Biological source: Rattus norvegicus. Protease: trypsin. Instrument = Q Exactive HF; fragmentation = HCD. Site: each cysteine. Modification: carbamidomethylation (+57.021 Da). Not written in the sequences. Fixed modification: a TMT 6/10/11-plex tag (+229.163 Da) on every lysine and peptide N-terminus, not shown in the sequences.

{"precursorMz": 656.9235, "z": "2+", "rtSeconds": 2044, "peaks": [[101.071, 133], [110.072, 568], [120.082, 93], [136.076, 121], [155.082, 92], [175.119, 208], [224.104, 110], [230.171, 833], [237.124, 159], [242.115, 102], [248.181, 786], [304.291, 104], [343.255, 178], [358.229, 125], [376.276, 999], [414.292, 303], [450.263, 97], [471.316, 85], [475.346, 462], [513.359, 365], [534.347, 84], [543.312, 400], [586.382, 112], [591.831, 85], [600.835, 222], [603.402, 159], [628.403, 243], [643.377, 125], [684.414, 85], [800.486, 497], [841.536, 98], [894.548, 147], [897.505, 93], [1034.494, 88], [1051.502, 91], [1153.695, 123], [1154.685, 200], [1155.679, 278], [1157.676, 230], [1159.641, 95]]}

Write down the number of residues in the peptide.
8 residues.

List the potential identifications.
IAVPNNVK
Estimated probability: 95%

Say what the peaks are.
mz,ion
230.171,cleaved tag
343.255,b1
376.276,y1
414.292,b2
475.346,y2
513.359,b3
800.486,y5

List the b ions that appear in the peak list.
b1, b2 and b3.

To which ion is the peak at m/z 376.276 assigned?
m/z 376.276 is y1: the last residue (K), charge 1+.

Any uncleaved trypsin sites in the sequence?
Missed sites: 0.

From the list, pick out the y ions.
y1, y2 and y5.